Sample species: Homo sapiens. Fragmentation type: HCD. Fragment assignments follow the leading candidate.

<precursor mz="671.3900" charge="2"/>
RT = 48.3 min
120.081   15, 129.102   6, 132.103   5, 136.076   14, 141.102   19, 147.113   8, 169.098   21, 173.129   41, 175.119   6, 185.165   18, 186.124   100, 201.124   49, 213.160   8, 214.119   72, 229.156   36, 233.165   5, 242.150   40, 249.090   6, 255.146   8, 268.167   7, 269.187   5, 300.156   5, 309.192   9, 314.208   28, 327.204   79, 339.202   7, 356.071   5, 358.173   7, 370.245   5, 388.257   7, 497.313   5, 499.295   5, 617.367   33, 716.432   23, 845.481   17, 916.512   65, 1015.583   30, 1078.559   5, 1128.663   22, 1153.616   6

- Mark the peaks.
  147.11 = y1, 388.26 = y3, 617.37 = y5, 716.43 = y6, 845.48 = y7, 916.51 = y8, 1015.58 = y9, 1128.66 = y10, 214.12 = b2, 327.20 = b3, 497.31 = b5, 129.10 = y1-H2O, 370.25 = y3-H2O, 499.30 = y4-NH3, 309.19 = b3-H2O, 186.12 = a2, 173.13 = int. VT-CO, 185.17 = int. VL-CO, 201.12 = int. VT, 213.16 = int. VL, 242.15 = int. QL, 300.16 = int. VAE, 358.17 = int. TQQ

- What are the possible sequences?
  NVLVAEVTQQLK
ID confidence: 99%
Could also be: -

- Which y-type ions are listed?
  y1, y3, y5, y6, y7, y8, y9 and y10.

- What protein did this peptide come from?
  Cullin-3 (CUL3, Q13618), residues 720 to 731.